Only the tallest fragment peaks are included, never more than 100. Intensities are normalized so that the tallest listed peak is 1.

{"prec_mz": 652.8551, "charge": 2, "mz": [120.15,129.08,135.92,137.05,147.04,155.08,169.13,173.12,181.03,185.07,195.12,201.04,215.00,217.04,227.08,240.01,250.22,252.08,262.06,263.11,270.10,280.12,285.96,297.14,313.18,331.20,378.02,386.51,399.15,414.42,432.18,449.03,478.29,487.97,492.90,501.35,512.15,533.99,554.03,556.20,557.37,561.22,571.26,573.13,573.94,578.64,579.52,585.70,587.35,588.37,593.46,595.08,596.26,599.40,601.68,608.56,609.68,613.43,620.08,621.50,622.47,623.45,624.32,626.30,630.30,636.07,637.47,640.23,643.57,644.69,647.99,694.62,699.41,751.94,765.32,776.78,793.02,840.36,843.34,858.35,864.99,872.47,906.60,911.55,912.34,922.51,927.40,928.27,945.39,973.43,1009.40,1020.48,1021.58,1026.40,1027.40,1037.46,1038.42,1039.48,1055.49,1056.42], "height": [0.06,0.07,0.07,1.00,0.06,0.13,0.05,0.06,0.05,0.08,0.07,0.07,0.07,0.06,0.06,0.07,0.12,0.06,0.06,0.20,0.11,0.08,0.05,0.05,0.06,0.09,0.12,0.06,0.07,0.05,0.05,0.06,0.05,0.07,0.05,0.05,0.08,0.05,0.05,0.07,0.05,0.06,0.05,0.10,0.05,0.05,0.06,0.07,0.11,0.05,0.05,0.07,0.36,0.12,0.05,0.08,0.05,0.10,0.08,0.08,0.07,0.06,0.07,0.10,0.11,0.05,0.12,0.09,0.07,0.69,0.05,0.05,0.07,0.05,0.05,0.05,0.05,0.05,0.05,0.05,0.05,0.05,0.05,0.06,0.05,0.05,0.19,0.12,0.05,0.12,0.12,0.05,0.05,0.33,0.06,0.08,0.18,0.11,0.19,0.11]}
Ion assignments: 155.08 = y1, 270.10 = y2, 399.15 = y3, 512.15 = y4, 640.23 = y5, 840.36 = y7, 927.40 = y8, 1055.49 = y9, 596.26 = y10++, 250.22 = b2, 906.60 = b8, 137.05 = y1-H2O, 252.08 = y2-H2O, 1037.46 = y9-H2O, 1038.42 = y9-NH3, 587.35 = y10-H2O++, 644.69 = parent-NH3++, 928.27 = y8 13C, 1039.48 = y9-NH3 13C, 1056.42 = y9 13C
Putative peptide: IK(+8)QSAEQLEDK(+8)
Posterior probability: 99%
Modifications: a heavy SILAC label on K2 and a heavy SILAC label on K11
Chemical formula: C42[13C]12H93N11[15N]4O21
Monoisotopic mass: 1303.6954 Da
Precursor error: +0.2 ppm
Share of listed intensity explained: 41%
Bonds covered: 9 of 10
Organism: Homo sapiens
Observed mass: 1303.696 Da
Order taken from the database: A5-E6

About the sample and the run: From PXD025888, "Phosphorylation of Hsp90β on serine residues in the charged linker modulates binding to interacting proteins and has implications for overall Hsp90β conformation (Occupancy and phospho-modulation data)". The sample was sourced from Homo sapiens. Spectra were acquired on Orbitrap Fusion. The fragment scans are low resolution (about ±0.5 m/z).